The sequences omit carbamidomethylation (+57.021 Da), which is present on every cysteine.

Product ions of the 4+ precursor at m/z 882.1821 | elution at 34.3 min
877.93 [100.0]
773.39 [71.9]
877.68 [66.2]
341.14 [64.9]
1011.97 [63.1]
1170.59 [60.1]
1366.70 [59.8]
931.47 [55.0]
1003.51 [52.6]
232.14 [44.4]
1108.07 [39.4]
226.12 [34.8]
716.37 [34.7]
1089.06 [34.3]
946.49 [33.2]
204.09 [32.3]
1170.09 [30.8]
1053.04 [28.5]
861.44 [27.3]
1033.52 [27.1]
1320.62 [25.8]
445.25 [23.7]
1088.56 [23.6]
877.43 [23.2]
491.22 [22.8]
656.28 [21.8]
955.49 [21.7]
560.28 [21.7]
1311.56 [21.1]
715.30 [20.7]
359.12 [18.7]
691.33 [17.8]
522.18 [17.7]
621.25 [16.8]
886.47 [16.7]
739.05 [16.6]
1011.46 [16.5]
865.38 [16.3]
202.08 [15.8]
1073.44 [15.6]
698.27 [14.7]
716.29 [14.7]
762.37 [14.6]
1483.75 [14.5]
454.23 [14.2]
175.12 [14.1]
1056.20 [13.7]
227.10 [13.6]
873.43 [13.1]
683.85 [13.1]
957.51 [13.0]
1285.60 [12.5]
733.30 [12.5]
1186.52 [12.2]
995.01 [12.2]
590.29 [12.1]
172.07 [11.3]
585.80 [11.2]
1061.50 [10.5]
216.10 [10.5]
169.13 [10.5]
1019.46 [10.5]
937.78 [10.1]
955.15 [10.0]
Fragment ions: y1 (175.12) | y4 (445.25) | y5 (560.28) | b11(2+) (656.28) | y7 (716.37) | y23(3+) (739.05) | y8 (773.39) | b7 (865.38) | precursor-H2O(4+) (877.68) | precursor-NH3(4+) (877.93) | y9 (886.47) | y10 (957.51) | b9 (1019.46) | b19-H2O(2+) (1061.50) | y23(2+) (1108.07) | b11 (1311.56) | b25(2+) (1320.62) | y16 (1483.75)
Hits: {"KCFSIDNPGYEPEVVAVHPGGDTVAIGGVDGNVR": "very likely"}
Formula: C153H237N43O51S
Calculated mass: 3524.6994 Da
Precursor error: -0.0 ppm
Backbone bonds with an ion: 11 of 33
Neutral mass: 3524.699 Da
Order not shown by the fragments: K1-N7, P8-G9, Y10-E11, P12-H18, P19-V24, G28-V29, G31-V33
Further peaks fit a co-eluting peptide: SNGTNTSAPQDIYAVNGIAFHPVHGTLATVGSDGR, charge 4, m/z 881.93; its peaks: b2 (202.08) | y2 (232.14) | y5 (491.22) | y6 (590.29) | y7 (691.33) | b8 (733.30) | y8 (762.37) | y11 (1033.52) | b11 (1073.44) | b12 (1186.52) | y14 (1366.70)

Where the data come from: Digestion protease: trypsin. Tandem mass spectra were obtained by HCD.